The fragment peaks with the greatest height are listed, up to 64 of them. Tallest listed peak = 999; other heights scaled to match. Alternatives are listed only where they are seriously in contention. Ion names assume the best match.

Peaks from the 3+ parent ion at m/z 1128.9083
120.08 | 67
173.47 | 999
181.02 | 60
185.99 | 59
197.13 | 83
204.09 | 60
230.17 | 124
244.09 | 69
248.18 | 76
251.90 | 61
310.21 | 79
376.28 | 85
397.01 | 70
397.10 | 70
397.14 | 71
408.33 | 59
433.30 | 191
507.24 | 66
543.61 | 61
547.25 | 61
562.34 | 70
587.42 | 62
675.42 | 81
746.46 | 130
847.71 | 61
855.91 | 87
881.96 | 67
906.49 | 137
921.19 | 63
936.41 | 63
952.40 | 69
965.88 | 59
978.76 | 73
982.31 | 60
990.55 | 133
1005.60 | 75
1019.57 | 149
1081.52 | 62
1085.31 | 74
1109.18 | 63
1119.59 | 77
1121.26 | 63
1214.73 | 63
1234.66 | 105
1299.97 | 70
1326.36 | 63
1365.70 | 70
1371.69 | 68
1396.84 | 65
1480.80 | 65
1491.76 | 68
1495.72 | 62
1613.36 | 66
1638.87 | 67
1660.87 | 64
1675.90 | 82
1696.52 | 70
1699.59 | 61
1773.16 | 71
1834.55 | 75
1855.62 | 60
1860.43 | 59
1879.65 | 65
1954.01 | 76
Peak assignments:
120.08,imm. F
230.17,intact tag
310.21,int. PVI
376.28,y1
433.30,y2
562.34,y3
675.42,y4
746.46,y5
906.49,y6
990.55,b6
1019.57,y7
1234.66,y10
1365.70,y11
1495.72,b11
Suggested sequence: (+229.16)-ELLNQYGFDGENTPVIMGSALC(+57.02)ALEGK(+229.16) (prob. 90%)
Mods: a TMT 6/10/11-plex tag on the N-terminus, carbamidomethylation on C22 and a TMT 6/10/11-plex tag on K27
Formula: C143[13C]8H240N34[15N]2O47S2
Matched intensity: 26%
Cleavages seen: 11 of 26
Source protein: Elongation factor Tu (CTHT_0065730, G0SGB5)
Protein positions: 198-224
Protein's organism: Chaetomium thermophilum
Neutral mass: 3383.703 Da

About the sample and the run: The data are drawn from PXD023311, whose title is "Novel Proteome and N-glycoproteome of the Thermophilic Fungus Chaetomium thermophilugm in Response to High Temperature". Material from Thermochaetoides thermophila was analysed. Sample details: strain: CGMCC 3.17990; material: mycelium; medium: CCM medium; time: 3 days growth; temperature: 30, 50 and 55 °C mixed in one TMT set; fraction: 7. The peptides come from proteins digested with trypsin. Instrument: Q Exactive Plus, HCD.